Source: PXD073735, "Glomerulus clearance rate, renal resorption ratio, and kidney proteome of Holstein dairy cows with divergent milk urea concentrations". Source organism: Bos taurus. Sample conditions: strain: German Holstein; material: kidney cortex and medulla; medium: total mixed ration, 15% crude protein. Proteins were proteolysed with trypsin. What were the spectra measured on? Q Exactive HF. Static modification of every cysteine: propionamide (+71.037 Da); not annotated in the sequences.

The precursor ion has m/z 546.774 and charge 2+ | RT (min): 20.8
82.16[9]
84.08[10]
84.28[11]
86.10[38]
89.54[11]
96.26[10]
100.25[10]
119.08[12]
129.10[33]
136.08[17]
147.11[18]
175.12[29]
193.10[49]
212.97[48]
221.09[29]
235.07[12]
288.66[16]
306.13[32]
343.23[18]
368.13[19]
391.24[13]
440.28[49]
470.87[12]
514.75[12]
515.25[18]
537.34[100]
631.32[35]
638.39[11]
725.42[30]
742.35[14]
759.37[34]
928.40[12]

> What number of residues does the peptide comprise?
10 residues.

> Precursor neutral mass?
The m/z less the proton mass (1.00728), all multiplied by 2, is 1091.533 Da.

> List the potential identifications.
  GYM(ox)STPPPVK (prob. 99%)

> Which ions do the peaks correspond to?
147.11  y1
343.23  y3
440.28  y4
537.34  y5
638.39  y6
725.42  y7
221.09  b2
368.13  b3
129.10  y1-H2O
193.10  a2
235.07  int M(ox)S
391.24  int PPPV
84.08  imm(K-NH3)
136.08  imm(Y)

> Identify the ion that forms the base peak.
The peak at m/z 537.34 is y5: the last 5 residues (PPPVK), charge 1+.

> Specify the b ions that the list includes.
b2 and b3.

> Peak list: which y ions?
y1, y3, y4, y5, y6 and y7.